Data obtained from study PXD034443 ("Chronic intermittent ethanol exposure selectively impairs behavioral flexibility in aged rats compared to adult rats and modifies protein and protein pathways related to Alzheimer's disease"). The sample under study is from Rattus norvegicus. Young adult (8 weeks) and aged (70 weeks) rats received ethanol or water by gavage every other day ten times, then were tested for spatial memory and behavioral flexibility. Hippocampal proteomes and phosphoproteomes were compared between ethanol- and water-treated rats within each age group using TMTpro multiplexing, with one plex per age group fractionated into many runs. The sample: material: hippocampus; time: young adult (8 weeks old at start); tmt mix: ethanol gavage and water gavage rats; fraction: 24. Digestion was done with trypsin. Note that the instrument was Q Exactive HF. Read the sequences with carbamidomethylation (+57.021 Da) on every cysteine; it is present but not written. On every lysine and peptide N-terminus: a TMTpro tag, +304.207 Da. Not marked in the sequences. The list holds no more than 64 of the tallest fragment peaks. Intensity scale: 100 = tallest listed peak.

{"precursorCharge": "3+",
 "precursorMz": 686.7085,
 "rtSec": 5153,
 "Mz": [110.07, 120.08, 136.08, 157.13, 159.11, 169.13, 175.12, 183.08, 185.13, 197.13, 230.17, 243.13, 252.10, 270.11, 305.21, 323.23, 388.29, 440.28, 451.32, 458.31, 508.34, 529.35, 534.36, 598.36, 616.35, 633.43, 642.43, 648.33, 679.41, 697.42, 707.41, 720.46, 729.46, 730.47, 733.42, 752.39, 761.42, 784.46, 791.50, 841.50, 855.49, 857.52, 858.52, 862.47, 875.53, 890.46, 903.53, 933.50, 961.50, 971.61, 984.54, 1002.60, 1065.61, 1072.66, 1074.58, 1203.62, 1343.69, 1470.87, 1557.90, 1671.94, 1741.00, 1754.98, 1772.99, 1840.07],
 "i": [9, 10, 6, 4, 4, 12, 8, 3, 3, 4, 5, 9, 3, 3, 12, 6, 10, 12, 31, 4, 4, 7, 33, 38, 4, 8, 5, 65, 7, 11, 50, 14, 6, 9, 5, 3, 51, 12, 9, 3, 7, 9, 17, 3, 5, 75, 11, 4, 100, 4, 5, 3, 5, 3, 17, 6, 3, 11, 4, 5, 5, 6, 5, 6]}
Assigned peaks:
* 451.32 = y1
* 598.36 = y2
* 697.42 = y3
* 784.46 = y4
* 855.49 = y5
* 984.54 = y6
* 648.33 = b3
* 761.42 = b4
* 890.46 = b5
* 961.50 = b6
* 1074.58 = b7
* 1203.62 = b8
* 534.36 = y2-CH4SO
* 633.43 = y3-CH4SO
* 679.41 = y3-H2O
* 720.46 = y4-CH4SO
* 791.50 = y5-CH4SO
* 1343.69 = b10-H2O
* 733.42 = a4
* 862.47 = a5
* 933.50 = a6
* 157.13 = internal-AI-CO
* 185.13 = internal-AI
* 243.13 = internal-IE
* 305.21 = intact tag
Best hit: PMDIEAIEASVM[Oxidation]K
Confidence: almost certain, 99%
Not ruled out: none in contention
Chemical formula: C77[13C]14H154N16[15N]4O28S2; Calculated mass: 2057.1034 Da; Mass error: +0.1 ppm; Bond coverage: 10 of 12; From protein: Pyruvate dehydrogenase E1 component subunit beta, mitochondrial (Pdhb, P49432); Protein's organism: Rattus norvegicus; Precursor neutral mass: 2057.104 Da